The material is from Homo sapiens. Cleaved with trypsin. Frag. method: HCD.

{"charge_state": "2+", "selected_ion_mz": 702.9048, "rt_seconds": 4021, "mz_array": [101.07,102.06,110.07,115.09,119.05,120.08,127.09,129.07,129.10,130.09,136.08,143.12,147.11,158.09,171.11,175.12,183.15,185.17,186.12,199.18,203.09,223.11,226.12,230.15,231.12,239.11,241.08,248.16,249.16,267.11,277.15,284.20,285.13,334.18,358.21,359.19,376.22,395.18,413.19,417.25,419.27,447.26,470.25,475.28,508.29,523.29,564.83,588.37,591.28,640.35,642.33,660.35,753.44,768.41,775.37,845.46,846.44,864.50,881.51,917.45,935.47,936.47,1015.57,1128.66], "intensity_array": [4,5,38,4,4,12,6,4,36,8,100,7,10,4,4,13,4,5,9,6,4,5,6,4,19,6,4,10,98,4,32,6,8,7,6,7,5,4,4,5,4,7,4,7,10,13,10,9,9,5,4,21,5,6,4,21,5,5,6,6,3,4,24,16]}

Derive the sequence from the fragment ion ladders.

The precursor at m/z 702.9048 with charge 2+ has a neutral mass of 1403.795 Da.

y fragments, read from the C-terminus, starting with one water and one proton (19.018):
y1 147.11: +128.09 = K
y2 248.16: +101.05 = T
y3 376.22: +128.06 = Q
y4 523.29: +147.07 = F
y5 660.35: +137.06 = H
y7 845.46: +185.11 = possibly G + K (order not shown)
y9 1015.57: +170.11 = possibly A + V, or G + L/I (order not shown)
y10 1128.66: +113.09 = L/I
From the last y ion to the whole peptide (MH+): 276.14 = possibly L/I + Y (order not shown)

b-ion series, N-terminus onward, starting at 1.007 (a proton):
b2 277.15: +276.14 = possibly L/I + Y (order not shown)
b4 447.26: +170.11 = possibly A + V, or G + L/I (order not shown)

From b 447.26, y 1015.57 and the neutral mass: 57.02 = G
From b 447.26, y 845.46 and the neutral mass: 113.09 = L/I

So far the sequence reads (276.14 Da)LGL(185.11 Da)HFQTK, with masses in place of the unread parts. L is written for L/I.

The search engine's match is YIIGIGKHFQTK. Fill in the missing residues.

276.14 Da is YI, whose residues add up to 276.147.
185.11 Da is GK, whose residues add up to 185.116.
Its calculated mass is 1403.793 Da, and the precursor gives 1403.795.

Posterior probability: 99%
Annotated peaks: y_1 (147.11) | y_2 (248.16) | y_3 (376.22) | y_4 (523.29) | y_5 (660.35) | y_7 (845.46) | y_9 (1015.57) | y_9^2 (508.29) | y_10 (1128.66) | y_10^2 (564.83) | b_2 (277.15) | b_4 (447.26) | y_1-H2O (129.10) | y_1-NH3 (130.09) | y_2-H2O (230.15) | y_3-H2O (358.21) | y_3-NH3 (359.19) | y_5-H2O (642.33) | a_2 (249.16) | a_4 (419.27) | int(IG-CO) (143.12) | int(IG) (171.11) | int(GK) (186.12) | int(IIG) (284.20) | int(HF) (285.13) | int(HFQ) (413.19) | int(GKHF) (470.25) | imm(Q) (101.07) | imm(H) (110.07) | imm(F) (120.08) | imm(Y) (136.08)